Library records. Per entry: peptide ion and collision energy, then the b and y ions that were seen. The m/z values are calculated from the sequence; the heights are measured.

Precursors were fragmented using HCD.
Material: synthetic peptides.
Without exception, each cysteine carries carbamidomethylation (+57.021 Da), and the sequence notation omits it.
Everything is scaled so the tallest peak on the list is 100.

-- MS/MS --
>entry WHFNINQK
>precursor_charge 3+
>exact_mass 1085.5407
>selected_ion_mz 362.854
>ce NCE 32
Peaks
698.341[2] = b5,616.341[2] = y5,585.257[25] = b4,502.298[7] = y4,471.214[50] = b3,450.738[2] = y7(2+),
389.214[52] = y3,324.146[100] = b2,275.171[13] = y2,251.653[1] = y4(2+),195.111[5] = y3(2+),147.113[17] = y1

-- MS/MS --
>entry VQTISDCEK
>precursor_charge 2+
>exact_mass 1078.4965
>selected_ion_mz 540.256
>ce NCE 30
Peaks
980.435[3] = y8,852.377[100] = y7,751.329[19] = y6,638.245[34] = y5,551.213[6] = y4,490.721[3] = y8(2+),
436.186[8] = y3,329.182[8] = b3,276.155[1] = y2,228.134[36] = b2,147.113[4] = y1

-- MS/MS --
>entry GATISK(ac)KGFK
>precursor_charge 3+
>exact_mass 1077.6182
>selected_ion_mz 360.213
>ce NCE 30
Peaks
849.519[6] = y7,736.435[100] = y6,649.403[16] = y5,479.298[27] = y4,475.787[23] = y8(2+),425.263[32] = y7(2+),
368.721[63] = y6(2+),351.203[27] = y3,325.205[8] = y5(2+),294.181[5] = y2,230.114[6] = b3,147.113[26] = y1,
129.066[26] = b2

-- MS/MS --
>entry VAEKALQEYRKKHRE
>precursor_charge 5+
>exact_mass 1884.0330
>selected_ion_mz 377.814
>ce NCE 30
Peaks
729.402[100] = y11(2+),697.410[8] = y5,693.884[60] = y10(2+),637.342[95] = y9(2+),573.312[86] = y8(2+),572.316[5] = y13(3+),
569.315[9] = y4,529.302[51] = y12(3+),508.791[70] = y7(2+),486.604[24] = y11(3+),462.925[15] = y10(3+),441.220[25] = y3,
427.259[9] = y6(2+),425.230[30] = y9(3+),349.209[2] = y5(2+),339.530[28] = y7(3+),304.162[6] = y2,285.161[2] = y4(2+),
221.114[7] = y3(2+),171.113[6] = b2,148.060[6] = y1

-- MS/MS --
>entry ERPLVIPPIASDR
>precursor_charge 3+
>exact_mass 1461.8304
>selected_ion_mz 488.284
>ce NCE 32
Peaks
755.405[41] = y7,708.440[76] = b6,658.352[73] = y6,595.356[70] = b5,561.299[15] = y5,496.288[9] = b4,
448.215[20] = y4,403.250[3] = b7(2+),378.206[100] = y7(2+),377.178[4] = y3,354.724[2] = b6(2+),329.680[32] = y6(2+),
298.182[2] = b5(2+),286.151[5] = b2,175.119[10] = y1

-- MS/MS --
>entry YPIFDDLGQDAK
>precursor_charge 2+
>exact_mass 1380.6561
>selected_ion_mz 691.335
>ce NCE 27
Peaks
1235.558[1] = b11,1218.600[9] = y11,1164.521[11] = b10,1121.547[39] = y10,1049.494[2] = b9,1008.463[81] = y9,
921.435[1] = b8,864.414[3] = b7,861.395[31] = y8,751.330[6] = b6,746.368[12] = y7,636.303[5] = b5,
631.341[16] = y6,609.804[100] = y11(2+),561.277[4] = y10(2+),521.276[7] = b4,518.257[13] = y5,504.735[1] = y9(2+),
461.235[3] = y4,374.207[19] = b3,333.177[5] = y3,261.123[42] = b2,218.150[24] = y2,147.113[8] = y1

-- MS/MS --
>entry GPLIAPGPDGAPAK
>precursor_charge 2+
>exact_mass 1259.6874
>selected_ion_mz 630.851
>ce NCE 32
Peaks
1106.620[3] = y12,993.536[10] = y11,880.452[41] = y10,809.415[100] = y9,712.362[12] = y8,655.341[7] = y7,
452.287[12] = b5,443.261[18] = y5,440.730[3] = y10(2+),405.211[11] = y9(2+),386.240[3] = y4,381.250[9] = b4,
315.203[16] = y3,268.166[55] = b3,155.081[33] = b2,147.113[2] = y1

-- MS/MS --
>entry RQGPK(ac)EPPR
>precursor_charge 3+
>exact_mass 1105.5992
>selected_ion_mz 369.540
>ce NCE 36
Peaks
668.373[6] = y5,609.347[10] = b5,498.267[13] = y4,439.241[30] = b4,369.224[100] = y3,342.188[24] = b3,
285.167[10] = b2,272.172[27] = y2,185.116[6] = y3(2+),175.119[66] = y1